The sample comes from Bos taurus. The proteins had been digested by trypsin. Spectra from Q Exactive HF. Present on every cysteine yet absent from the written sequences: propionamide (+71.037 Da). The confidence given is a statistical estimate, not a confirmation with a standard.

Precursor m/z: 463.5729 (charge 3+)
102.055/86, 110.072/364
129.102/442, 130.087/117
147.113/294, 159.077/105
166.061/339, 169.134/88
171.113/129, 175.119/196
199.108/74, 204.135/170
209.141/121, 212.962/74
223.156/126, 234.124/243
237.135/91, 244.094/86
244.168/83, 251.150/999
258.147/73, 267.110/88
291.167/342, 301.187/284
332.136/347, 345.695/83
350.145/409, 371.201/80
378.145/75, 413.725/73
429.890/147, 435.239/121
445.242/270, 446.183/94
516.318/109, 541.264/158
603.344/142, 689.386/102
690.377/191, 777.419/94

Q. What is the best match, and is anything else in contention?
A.
1. TPVNEASSSSKPGK (confident, 99%)

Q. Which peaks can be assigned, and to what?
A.
- y1, 147.113
- y2, 204.135
- y3, 301.187
- y5, 516.318
- y6, 603.344
- y7, 690.377
- y7²⁺, 345.695
- y8, 777.419
- y13³⁺, 429.890
- b2, 199.108
- b5, 541.264
- y1-H2O, 129.102
- y1-NH3, 130.087
- a2, 171.113
- immonium E, 102.055